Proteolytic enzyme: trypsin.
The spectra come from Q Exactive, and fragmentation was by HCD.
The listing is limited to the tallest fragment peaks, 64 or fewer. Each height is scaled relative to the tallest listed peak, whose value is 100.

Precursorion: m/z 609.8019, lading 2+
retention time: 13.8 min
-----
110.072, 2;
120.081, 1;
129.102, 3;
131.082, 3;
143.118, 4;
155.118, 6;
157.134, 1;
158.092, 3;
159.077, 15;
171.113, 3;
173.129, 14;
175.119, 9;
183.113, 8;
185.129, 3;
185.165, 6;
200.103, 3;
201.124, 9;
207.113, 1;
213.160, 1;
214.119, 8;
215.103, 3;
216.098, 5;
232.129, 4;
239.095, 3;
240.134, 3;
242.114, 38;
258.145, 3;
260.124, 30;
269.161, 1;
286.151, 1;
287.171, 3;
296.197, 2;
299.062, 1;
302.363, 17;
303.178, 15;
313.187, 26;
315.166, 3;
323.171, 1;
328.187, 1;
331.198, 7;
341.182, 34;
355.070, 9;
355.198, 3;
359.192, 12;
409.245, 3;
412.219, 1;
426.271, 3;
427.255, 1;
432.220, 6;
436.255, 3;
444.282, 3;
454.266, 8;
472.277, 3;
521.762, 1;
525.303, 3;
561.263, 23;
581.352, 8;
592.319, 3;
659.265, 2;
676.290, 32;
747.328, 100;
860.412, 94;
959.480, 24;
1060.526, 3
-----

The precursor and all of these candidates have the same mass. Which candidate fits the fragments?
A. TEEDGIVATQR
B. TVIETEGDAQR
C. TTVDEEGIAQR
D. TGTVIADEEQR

Answer: D, TGTVIADEEQR. Count of matched b and y ions: 2 for A, 3 for B, 2 for C and 13 for D.

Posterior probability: 99%
Marked peaks: 175.119 is y1, 303.178 is y2, 432.220 is y3, 561.263 is y4, 676.290 is y5, 747.328 is y6, 860.412 is y7, 959.480 is y8, 1060.526 is y9, 159.077 is b2, 260.124 is b3, 359.192 is b4, 472.277 is b5, 158.092 is y1-NH3, 286.151 is y2-NH3, 659.265 is y5-NH3, 521.762 is y9-H2O 2+, 242.114 is b3-H2O, 341.182 is b4-H2O, 454.266 is b5-H2O, 525.303 is b6-H2O, 131.082 is a2, 232.129 is a3, 331.198 is a4, 444.282 is a5, 157.134 is int. IA-CO, 173.129 is int. TV-CO, 183.113 is int. TV-H2O, 185.129 is int. IA, 185.165 is int. VI-CO, 201.124 is int. TV, 213.160 is int. VI, 240.134 is int. GTV-H2O, 258.145 is int. GTV